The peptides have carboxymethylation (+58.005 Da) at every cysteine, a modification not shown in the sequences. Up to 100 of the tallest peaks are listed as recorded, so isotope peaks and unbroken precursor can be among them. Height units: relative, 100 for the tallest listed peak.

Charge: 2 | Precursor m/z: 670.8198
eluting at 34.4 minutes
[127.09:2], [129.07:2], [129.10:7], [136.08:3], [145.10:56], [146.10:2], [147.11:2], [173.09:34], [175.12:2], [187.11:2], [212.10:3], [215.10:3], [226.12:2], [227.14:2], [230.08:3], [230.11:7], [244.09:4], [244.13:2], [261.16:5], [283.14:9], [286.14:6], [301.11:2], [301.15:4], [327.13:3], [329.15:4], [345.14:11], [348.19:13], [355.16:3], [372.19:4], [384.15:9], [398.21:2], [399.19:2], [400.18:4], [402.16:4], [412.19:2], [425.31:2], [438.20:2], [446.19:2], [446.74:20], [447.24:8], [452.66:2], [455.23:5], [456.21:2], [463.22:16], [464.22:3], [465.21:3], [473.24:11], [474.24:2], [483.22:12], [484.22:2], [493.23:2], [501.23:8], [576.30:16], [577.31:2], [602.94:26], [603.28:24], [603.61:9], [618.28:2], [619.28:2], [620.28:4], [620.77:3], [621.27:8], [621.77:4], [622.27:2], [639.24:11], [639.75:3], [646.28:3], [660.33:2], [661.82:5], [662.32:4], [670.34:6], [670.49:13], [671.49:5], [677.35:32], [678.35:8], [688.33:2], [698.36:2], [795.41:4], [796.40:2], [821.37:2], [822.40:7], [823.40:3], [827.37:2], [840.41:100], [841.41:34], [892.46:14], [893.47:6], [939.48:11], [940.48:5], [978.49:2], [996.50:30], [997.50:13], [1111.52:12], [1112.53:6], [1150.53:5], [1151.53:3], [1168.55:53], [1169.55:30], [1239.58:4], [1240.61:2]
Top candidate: TAGDGVYTLDSNK [secure, 99%]
Elemental formula: C56H89N15O23
Explained intensity: 71%
Bond coverage: 12 of 12
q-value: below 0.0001
Peak identities: 840.41: y7, 145.10: a2, 1168.55: y11, 841.41: y7 iso1, 173.09: b2, 677.35: y6, 1169.55: y11 iso1, 996.50: y9, 463.22: y4, 576.30: y5, 348.19: y3, 997.50: y9 iso1, 1111.52: y10, 483.22: b6-H2O, 939.48: y8, 345.14: b4, 473.24: a6, 384.15: b5-H2O, 501.23: b6, 678.35: y6 iso1, 230.11: b3, 129.10: y1-H2O, 822.40: y7-H2O, 1112.53: y10 iso1, 1150.53: y11-H2O, 661.82: precursor-H2O 2+, 940.48: y8 iso1, 261.16: y2, 244.09: int AGD, 402.16: b5, 662.32: precursor-H2O 2+ iso1, 1239.58: y12, 329.15: int GDGV, 464.22: y4 iso1, 1151.53: y11-H2O iso1, 327.13: b4-H2O, 212.10: b3-H2O, 646.28: b7-H2O, 136.08: imm Y, 230.08: int GDG, 301.11: int AGDG, 577.31: y5 iso1, 147.11: y1, 446.19: y4-NH3, 146.10: a2 iso1, 493.23: int YTLD, 484.22: b6-H2O iso1, 978.49: y9-H2O, 244.13: y2-NH3, 474.24: a6 iso1, 129.07: int AG
Another precursor seems to contribute: DVAYPPGPPSNAR (2+, m/z 670.83): 175.12: y1, 215.10: b2, 286.14: b3, 698.36: y7, 795.41: y8, 892.46: y9

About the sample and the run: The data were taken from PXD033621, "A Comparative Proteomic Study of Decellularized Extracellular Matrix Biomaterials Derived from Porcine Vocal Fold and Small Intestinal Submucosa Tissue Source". The sample derives from Sus scrofa. Sample details: material: vocal fold; treatment: native (not decellularized). Protease used: trypsin. Source instrument: Orbitrap Fusion.